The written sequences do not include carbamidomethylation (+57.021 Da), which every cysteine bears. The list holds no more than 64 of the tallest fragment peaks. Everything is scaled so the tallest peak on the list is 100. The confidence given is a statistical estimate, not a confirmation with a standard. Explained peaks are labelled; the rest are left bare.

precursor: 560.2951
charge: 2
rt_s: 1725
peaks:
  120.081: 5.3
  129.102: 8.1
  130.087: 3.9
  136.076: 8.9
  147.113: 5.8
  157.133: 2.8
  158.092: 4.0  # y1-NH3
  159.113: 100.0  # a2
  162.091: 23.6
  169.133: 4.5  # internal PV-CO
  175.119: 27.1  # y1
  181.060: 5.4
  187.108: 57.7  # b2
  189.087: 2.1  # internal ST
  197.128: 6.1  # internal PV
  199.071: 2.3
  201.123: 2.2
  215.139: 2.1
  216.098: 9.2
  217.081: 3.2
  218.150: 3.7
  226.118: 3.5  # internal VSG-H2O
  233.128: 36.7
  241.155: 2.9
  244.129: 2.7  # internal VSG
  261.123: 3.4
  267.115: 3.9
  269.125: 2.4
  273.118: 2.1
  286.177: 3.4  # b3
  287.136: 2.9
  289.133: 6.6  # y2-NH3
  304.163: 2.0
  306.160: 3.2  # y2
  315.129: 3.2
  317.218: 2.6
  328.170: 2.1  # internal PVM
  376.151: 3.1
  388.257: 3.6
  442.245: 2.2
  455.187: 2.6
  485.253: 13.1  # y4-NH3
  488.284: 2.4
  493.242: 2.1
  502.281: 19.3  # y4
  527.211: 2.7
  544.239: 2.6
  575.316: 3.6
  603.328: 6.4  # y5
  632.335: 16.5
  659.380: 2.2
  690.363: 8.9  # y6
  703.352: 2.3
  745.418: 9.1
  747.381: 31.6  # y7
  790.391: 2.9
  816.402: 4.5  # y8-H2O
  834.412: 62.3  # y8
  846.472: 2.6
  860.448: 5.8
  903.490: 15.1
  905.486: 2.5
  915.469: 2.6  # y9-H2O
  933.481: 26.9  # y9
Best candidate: SVVSGSTPVMR (99%)
Modified residues: none | Formula: C46H82N14O16S | Calculated monoisotopic mass: 1118.5754 Da | Precursor error: +0.2 ppm | Backbone bonds with an ion: 8 of 10 | Species: Proteus mirabilis | Neutral mass: 1118.576 Da | Order not shown by the fragments: S1-V2, P8-V9
Looks chimeric with: SQGTLGSAIER, charge 2, m/z 559.79; its peaks: 216.098 (b2) | 273.118 (b3) | 304.163 (y2) | 488.284 (y4) | 575.316 (y5) | 632.335 (y6) | 745.418 (y7) | 846.472 (y8) | 903.490 (y9)

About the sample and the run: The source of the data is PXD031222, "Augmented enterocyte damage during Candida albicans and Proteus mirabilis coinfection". Organisms in this study: Candida albicans and Proteus mirabilis HI4320. The digesting enzyme was trypsin. Which instrument? Q Exactive HF.